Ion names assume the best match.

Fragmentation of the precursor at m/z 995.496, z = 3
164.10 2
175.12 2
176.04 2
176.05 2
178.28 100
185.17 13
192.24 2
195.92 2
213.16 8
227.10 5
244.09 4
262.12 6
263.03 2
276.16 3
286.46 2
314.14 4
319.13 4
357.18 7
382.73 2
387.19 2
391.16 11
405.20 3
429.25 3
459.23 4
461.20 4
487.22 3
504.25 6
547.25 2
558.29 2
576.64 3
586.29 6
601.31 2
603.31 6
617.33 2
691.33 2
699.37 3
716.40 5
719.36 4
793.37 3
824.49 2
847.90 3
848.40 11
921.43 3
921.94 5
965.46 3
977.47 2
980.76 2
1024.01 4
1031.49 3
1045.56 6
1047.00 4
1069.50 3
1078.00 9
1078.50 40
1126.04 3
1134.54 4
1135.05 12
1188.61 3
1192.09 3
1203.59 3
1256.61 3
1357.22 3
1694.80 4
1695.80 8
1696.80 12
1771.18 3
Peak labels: {"276.16": "y2 +EK", "405.20": "y3 +E", "719.36": "y6 +SNI", "1045.56": "y9 +PTK", "1695.80": "y14", "848.40": "y14^2+", "921.94": "y15^2+ +F", "965.46": "y16^2+ +S", "1078.50": "y18^2+ +PE", "1135.05": "y19^2+ +L", "213.16": "b2 +LV", "603.31": "b5 +FNE", "716.40": "b6 +I", "387.19": "y3-18", "1069.50": "y18-18^2+", "1126.04": "y19-18^2+", "586.29": "b5-17", "699.37": "b6-17", "185.17": "a2", "314.14": "internal PES", "357.18": "internal NEI", "391.16": "internal FNE", "461.20": "internal PESF", "504.25": "internal FNEI", "1696.80": "y14 13C"}
Sequences that fit:
1. LVFNEILPESFPYM[+15.9949]NEPTKSNIEEK (0.99)
Chemical formula: C135H206N30O44S | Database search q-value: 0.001 | Observed mass: 2983.466 Da

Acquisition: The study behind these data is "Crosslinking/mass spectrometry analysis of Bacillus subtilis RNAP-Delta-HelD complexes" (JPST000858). Experimental condition: organism: Bacillus subtilis; material: purified RNA polymerase complex; genotype: RNAP from helD and rpoE (delta) deletion strain; treatment: delta added; extract: SEC-enriched crosslinked peptides; fraction: SEC fraction 5. Enzyme: trypsin. Analysis was carried out on Orbitrap Fusion Lumos.